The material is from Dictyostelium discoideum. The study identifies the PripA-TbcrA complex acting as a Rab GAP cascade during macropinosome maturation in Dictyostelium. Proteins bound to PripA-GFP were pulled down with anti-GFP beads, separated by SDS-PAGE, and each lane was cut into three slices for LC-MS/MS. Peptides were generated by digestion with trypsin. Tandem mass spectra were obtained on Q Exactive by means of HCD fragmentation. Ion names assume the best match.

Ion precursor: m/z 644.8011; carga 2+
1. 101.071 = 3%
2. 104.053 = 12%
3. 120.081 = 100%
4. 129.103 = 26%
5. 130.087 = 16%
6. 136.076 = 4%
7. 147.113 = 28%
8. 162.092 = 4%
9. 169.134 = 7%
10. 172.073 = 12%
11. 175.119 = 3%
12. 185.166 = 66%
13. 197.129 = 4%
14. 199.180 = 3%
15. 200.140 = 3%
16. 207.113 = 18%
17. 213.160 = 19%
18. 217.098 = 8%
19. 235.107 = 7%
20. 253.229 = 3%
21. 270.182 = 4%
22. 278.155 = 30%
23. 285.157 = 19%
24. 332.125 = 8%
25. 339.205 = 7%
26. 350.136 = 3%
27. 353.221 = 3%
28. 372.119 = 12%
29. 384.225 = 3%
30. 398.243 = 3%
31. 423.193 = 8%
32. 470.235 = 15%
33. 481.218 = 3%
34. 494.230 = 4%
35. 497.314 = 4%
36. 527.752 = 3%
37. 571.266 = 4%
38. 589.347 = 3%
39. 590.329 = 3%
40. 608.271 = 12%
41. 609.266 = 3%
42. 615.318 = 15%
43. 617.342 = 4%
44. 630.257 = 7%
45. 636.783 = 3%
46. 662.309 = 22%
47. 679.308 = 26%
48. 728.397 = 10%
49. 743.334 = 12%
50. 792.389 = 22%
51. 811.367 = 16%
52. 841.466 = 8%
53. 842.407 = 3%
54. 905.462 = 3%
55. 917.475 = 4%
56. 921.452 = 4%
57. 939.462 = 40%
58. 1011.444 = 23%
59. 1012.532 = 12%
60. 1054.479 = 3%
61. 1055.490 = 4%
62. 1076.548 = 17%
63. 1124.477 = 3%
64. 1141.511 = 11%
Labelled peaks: 147.11 is y1, 278.16 is y2, 630.26 is y5, 743.33 is y6, 842.41 is y7, 939.46 is y8, 470.24 is y8++, 1054.48 is y9, 527.75 is y9++, 1141.51 is y10, 571.27 is y10++, 235.11 is b2, 350.14 is b3, 1011.44 is b9, 129.10 is y1-H2O, 130.09 is y1-NH3, 921.45 is y8-H2O, 217.10 is b2-H2O, 332.13 is b3-H2O, 1124.48 is b10-H2O, 207.11 is a2, 169.13 is internal-PV-CO, 185.17 is internal-VI-CO, 197.13 is internal-PV, 213.16 is internal-VI, 101.07 is Q immonium, 104.05 is M immonium, 120.08 is F immonium, 1055.49 is y9 M+1
Best hit: FSDPVIQSDMK with a sodium ion in place of a proton (+21.982 Da); the site is not settled
Confidence: probable
From protein: Heat shock cognate 70 kDa protein 2 (hspE-1, Q557E0)
Position in protein: 76-86
Taxon: Dictyostelium discoideum
Neutral mass: 1287.588 Da